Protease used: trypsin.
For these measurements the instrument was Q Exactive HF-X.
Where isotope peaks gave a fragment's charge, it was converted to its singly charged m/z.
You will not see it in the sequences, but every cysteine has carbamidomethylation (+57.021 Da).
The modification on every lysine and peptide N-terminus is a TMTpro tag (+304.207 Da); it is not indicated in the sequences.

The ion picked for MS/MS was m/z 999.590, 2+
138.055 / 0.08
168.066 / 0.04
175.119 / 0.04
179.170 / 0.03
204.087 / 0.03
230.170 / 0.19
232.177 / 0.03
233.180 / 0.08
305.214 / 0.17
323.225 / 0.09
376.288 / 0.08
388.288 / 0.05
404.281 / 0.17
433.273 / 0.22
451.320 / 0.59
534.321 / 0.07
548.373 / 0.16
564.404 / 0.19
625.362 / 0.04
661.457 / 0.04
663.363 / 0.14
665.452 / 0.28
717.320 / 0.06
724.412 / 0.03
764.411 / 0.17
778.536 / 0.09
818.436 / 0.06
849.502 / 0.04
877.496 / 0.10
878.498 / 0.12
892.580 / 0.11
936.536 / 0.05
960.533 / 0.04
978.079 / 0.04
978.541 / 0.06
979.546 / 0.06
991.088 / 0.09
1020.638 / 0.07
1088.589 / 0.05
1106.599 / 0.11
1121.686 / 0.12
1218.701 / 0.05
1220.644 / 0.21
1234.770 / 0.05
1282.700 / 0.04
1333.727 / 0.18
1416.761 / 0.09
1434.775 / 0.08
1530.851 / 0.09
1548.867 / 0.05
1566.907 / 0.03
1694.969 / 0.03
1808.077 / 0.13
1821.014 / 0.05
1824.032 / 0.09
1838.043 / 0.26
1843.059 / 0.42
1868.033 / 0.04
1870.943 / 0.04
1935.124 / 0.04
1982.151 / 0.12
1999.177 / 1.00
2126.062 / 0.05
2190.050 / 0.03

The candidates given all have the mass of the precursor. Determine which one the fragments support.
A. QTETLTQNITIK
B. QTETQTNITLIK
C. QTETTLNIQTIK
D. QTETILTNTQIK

A, peptide QTETLTQNITIK.

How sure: secure, 99%
Explained peaks: 451.32 y_1 +K | 564.40 y_2 +I | 665.45 y_3 +T | 778.54 y_4 +I | 892.58 y_5 +N | 1020.64 y_6 +Q | 1121.69 y_7 +T | 1234.77 y_8 +L | 433.27 b_1 +Q | 534.32 b_2 +T | 663.36 b_3 +E | 764.41 b_4 +T | 877.50 b_5 +L | 978.54 b_6 +T | 1106.60 b_7 +Q | 1220.64 b_8 +N | 1333.73 b_9 +I | 1434.78 b_10 +T | 1548.87 y_11-NH3 | 960.53 b_6-H2O | 1088.59 b_7-H2O | 1416.76 b_10-H2O | 849.50 a_5 | 305.21 whole tag | 878.50 b_5 M+1 | 979.55 b_6 M+1